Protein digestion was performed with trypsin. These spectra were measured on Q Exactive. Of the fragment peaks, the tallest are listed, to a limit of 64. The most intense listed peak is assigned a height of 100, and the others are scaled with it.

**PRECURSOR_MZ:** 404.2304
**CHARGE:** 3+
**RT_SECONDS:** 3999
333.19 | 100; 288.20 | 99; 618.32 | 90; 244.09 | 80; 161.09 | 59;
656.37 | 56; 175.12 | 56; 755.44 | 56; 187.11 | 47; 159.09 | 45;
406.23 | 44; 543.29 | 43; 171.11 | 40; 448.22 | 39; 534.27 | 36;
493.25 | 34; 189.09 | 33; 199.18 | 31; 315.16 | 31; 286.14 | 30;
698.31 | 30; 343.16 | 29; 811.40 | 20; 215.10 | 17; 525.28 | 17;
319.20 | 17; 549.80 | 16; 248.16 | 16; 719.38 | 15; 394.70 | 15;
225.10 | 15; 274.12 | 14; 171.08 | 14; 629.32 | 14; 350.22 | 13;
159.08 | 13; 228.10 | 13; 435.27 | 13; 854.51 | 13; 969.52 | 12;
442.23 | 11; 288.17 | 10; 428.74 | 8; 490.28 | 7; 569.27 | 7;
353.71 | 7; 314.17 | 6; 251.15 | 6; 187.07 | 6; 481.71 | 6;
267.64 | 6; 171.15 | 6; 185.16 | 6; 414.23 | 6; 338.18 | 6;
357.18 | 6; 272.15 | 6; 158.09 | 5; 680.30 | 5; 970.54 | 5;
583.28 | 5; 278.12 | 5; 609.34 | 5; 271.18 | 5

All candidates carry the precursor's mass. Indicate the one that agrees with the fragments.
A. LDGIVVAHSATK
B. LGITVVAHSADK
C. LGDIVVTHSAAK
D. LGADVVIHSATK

Final answer: D, LGADVVIHSATK. Counting the matched b and y ions gives 6 for A, 1 for B, 2 for C and 9 for D.

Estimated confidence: near certain, 99%
Interpreted peaks:
mz,ion
248.16,y2
319.20,y3
406.23,y4
543.29,y5
272.15,y5^2+
656.37,y6
755.44,y7
854.51,y8
171.11,b2
525.28,y5-H2O
244.09,internal GAD
286.14,internal ADV
314.17,internal DVV
338.18,internal IHS
343.16,internal GADV
350.22,internal VIH